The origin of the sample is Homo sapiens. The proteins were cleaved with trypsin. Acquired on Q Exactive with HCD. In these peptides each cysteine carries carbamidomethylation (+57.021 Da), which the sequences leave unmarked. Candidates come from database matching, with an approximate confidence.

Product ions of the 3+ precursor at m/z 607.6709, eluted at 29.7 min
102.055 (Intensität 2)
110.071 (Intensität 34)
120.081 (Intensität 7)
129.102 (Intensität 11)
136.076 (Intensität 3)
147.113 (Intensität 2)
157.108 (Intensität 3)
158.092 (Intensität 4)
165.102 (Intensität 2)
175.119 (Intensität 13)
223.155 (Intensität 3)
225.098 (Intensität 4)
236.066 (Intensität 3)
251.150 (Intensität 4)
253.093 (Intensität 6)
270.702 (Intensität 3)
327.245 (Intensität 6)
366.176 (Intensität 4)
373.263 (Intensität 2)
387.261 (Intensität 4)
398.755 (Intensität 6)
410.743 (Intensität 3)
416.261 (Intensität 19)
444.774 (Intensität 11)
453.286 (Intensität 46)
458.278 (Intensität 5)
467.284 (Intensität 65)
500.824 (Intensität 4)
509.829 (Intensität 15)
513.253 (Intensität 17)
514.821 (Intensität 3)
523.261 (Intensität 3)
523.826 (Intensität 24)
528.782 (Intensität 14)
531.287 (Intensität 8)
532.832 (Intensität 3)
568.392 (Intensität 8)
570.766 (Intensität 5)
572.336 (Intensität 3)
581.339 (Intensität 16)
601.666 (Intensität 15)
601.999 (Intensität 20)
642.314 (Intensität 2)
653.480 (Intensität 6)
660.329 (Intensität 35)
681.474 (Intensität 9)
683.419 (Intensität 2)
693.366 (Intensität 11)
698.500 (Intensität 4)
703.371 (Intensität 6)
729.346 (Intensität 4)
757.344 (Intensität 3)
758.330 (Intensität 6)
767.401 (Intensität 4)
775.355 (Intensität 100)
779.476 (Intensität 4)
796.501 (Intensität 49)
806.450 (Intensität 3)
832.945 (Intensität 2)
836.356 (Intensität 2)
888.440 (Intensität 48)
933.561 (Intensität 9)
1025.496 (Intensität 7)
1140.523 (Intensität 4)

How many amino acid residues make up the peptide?
Residues: 15.

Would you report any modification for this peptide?
Affirmative: deamidation on N10.

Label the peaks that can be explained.
- 175.119: y1
- 416.261: y3
- 531.287: y4
- 660.329: y5
- 775.355: y6
- 888.440: y7
- 1025.496: y8
- 513.253: y8²⁺
- 1140.523: y9
- 570.766: y9²⁺
- 832.945: y14²⁺
- 568.392: b5
- 681.474: b6
- 796.501: b7
- 398.755: b7²⁺
- 933.561: b8
- 467.284: b8²⁺
- 523.826: b9²⁺
- 581.339: b10²⁺
- 703.371: b12²⁺
- 767.401: b13²⁺
- 157.108: y1-H2O
- 158.092: y1-NH3
- 642.314: y5-H2O
- 757.344: y6-H2O
- 758.330: y6-NH3
- 779.476: b7-NH3
- 458.278: b8-H2O²⁺
- 514.821: b9-H2O²⁺
- 572.336: b10-H2O²⁺
- 653.480: a6
- 601.666: parent-H2O³⁺
- 601.999: parent-NH3³⁺
- 223.155: int(HL-CO)
- 225.098: int(DH-CO)
- 251.150: int(HL)
- 253.093: int(DH)
- 366.176: int(IDH)
- 102.055: E immonium
- 110.071: H immonium

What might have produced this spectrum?
RKVLAIDHLN(+0.98)EDQLR - firm

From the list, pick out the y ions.
y1, y3, y4, y5, y6, y7, y8, y9 and y14.

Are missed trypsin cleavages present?
2 altogether: after R1 and K2.